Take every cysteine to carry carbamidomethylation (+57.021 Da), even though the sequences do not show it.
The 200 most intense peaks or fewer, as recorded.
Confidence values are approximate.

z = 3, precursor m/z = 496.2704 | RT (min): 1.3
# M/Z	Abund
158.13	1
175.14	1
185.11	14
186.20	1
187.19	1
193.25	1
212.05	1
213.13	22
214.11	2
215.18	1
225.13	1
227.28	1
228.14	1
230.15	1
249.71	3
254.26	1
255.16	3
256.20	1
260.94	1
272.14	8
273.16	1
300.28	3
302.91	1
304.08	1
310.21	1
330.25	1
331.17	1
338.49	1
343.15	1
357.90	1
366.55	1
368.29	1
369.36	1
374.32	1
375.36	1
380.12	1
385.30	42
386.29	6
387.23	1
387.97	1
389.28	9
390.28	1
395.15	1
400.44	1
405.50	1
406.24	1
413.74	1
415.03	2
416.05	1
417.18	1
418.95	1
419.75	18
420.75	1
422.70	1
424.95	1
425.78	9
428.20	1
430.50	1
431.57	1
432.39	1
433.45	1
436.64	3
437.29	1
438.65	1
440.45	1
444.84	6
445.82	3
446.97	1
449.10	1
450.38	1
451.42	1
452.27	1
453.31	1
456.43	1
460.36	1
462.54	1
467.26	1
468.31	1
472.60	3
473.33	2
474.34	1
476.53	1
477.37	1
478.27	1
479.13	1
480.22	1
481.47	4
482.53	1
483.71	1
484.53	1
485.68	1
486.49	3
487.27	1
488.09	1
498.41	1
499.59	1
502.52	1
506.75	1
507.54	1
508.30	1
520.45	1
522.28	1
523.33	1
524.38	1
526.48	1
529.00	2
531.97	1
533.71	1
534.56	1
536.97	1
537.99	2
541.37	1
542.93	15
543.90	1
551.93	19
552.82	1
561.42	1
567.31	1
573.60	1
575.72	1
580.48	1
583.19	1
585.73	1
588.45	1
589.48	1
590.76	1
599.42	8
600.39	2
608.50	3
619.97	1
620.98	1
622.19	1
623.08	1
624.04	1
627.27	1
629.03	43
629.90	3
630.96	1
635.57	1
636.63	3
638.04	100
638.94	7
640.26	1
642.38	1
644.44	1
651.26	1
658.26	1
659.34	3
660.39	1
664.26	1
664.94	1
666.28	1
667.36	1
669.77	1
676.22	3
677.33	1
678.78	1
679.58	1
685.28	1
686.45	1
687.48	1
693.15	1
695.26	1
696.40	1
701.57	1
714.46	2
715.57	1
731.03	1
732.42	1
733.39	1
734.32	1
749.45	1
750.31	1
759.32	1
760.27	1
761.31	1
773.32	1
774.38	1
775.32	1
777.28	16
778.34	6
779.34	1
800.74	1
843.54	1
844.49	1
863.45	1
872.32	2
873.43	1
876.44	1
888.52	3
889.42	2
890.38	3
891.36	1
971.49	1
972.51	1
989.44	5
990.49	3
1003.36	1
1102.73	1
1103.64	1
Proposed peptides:
  VIPYWNDTILPR, 0.99
Modified residues: none
Calculated mass: 1485.7980 Da
Error: -5.8 ppm
Explained intensity: 59%
Stretches of unproven order: V1-I2, P3-Y4, N6-D7, P11-R12
Labelled peaks:
- y2, 272.14
- y3, 385.30
- y4++, 249.71
- y5++, 300.28
- y10++, 638.04
- b2, 213.13
- b4, 473.33
- b5, 659.34
- b7, 888.52
- b7++, 444.84
- b8, 989.44
- b9++, 551.93
- b10++, 608.50
- y2-NH3, 255.16
- y10-H2O++, 629.03
- b9-H2O++, 542.93
- a2, 185.11
- y3 isotope, 386.29
- b4 isotope, 474.34
- b5 isotope, 660.39
- b7 isotope, 889.42
- b8 isotope, 990.49

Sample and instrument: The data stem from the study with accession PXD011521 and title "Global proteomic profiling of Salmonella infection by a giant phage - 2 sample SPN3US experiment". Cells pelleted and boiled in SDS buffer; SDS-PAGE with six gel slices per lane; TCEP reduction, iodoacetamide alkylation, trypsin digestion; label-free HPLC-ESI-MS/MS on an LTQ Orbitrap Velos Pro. The protein sample was treated with trypsin for digestion. The measurements were made on LTQ Orbitrap Velos. Fragments were measured at unit resolution, so match them within 0.5 m/z.